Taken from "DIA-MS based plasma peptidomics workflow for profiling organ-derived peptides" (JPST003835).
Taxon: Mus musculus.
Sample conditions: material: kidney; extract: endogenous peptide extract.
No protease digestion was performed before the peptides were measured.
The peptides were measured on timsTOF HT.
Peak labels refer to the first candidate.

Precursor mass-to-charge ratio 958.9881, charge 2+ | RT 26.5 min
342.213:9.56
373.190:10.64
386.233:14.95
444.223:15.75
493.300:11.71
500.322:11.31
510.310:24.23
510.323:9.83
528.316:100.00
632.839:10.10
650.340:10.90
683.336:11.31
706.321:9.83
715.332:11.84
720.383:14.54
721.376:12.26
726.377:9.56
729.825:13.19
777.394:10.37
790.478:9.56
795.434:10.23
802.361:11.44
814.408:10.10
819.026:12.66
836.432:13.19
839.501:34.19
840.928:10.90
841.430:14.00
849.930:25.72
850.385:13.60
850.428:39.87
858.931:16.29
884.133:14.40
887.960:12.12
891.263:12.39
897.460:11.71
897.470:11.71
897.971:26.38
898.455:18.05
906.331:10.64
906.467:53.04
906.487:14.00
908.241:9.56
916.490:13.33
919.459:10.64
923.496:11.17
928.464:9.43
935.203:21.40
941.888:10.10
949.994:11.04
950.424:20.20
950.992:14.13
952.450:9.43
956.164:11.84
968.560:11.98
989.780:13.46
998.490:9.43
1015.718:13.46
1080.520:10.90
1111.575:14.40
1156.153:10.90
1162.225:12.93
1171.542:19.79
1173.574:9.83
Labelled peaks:
  342.213 b4
  373.190 internal MQL
  500.322 a6
  510.310 b6-18
  528.316 b6
  632.839 b13-17^2
  683.336 internal PTIQDQ
  720.383 b15^2
  777.394 b16-17^2
  839.501 b9
  840.928 b17-18^2
  841.430 b17-17^2
  849.930 b17^2
  850.428 b17^2 13C
  887.960 y17^2
  897.460 b18-18^2
  897.971 b18-17^2
  906.467 b18^2
  949.994 p-18^2
  950.424 y9
  1173.574 y11-18
First choice: AAKASVPTIQDQASAMQLS [fairly confident, 90%]
Modified residues: none
Theoretical neutral mass: 1915.9673 Da
Precursor error: -3.0 ppm
Backbone bonds with an ion: 8 of 18
Protein: Talin-1 (Tln1, P26039)